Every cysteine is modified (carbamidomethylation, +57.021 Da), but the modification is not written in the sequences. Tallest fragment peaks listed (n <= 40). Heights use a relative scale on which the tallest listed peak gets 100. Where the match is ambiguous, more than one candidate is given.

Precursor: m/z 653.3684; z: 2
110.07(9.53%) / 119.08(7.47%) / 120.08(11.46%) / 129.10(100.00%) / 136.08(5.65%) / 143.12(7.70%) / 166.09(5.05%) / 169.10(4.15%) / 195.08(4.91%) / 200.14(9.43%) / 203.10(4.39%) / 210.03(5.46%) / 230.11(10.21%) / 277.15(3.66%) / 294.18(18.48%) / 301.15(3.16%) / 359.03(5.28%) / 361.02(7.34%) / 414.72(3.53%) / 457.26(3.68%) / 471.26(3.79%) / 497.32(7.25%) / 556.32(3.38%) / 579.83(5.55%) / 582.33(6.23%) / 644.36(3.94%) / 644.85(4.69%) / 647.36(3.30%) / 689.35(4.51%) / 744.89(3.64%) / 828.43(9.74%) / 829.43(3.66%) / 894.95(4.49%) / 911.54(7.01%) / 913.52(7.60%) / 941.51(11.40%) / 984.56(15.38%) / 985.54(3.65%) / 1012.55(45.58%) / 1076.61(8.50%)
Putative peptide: TQAVRTGNLAKF - 0.99
Molecular formula: C57H96N18O17 | Monoisotopic mass: 1304.7201 Da | Mass error: +1.7 ppm | Backbone bonds with an ion: 7 of 11 | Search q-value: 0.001 | Source protein: 26S proteasome non-ATPase regulatory subunit 3 (PSMD3, O43242) | Species: Homo sapiens | Precursor neutral mass: 1304.722 Da | Residues whose order the peaks leave open: T1-Q2, V4-R5, T6-N8
Assigned peaks: b10+ at 1012.55 | y2+ at 294.18 | a10+ at 984.56 | F immonium at 120.08 | b9+ at 941.51 | b2+ at 230.11 | b8+ at 828.43 | y10+ at 1076.61 | a9+ at 913.52 | y1+ at 166.09 | precursor-NH3++ at 644.85 | precursor-H2O++ at 644.36 | b9++ at 471.26 | y2-NH3+ at 277.15 | b8++ at 414.72 | b5+ at 556.32 | b3+ at 301.15

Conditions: The sample was sourced from Homo sapiens. Sample details: material: prefrontal cortex, sarkosyl-insoluble filament extract; clinical group: FTLD-TDP type C; extract: sarkosyl-insoluble, chymotrypsin digest; fraction: 4. The protease here was chymotrypsin. Note that the data were acquired on Q Exactive Plus with HCD fragmentation.